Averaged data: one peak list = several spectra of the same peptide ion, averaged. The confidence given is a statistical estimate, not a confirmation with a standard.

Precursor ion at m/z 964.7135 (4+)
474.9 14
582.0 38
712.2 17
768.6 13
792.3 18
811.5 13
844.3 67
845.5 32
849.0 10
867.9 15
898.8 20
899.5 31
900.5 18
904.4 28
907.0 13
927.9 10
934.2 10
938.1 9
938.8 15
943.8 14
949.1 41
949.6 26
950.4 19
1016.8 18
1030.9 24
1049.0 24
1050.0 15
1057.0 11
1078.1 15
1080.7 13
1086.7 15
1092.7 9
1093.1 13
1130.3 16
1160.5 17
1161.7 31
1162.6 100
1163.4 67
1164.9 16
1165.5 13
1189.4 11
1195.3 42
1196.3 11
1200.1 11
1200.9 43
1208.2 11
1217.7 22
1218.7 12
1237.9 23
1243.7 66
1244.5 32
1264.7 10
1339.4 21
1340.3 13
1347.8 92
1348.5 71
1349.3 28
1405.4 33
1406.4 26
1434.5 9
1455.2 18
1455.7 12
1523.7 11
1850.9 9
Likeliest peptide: KEIPDEVHVDPYLC[Carbamidomethyl]TYYYEINNQKPPFNDVR
How sure: firm
Modifications: carbamidomethylation on C14
Monoisotopic mass: 3854.8250 Da
Protein match: Periplasmic oligopeptide-binding protein OppA (oppA, P23843)
Residues: 284-314
Peak labels:
* 844.3 = y7
* 949.1 = y15^2
* 1030.9 = y16^2
* 1217.7 = y19^2
* 1347.8 = y21^2
* 1405.4 = y22^2
* 1523.7 = y24^2
* 1049.0 = y25^3
* 1130.3 = y27^3
* 1243.7 = y30^3
* 811.5 = b7
* 474.9 = b8^2
* 1162.6 = b10
* 582.0 = b10^2
* 1208.2 = b19^2
* 1264.7 = b20^2
* 1195.3 = b29^3
* 712.2 = b6 or b12^2
* 768.6 = b13^2 or y18-H2O^3
* 898.8 = b15^2 or y21^3
* 1163.4 = b10 M+1

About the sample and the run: Taxon: Escherichia coli. Fragmentation was done with CID. Fragment masses are of low resolution, good to about 0.5 m/z.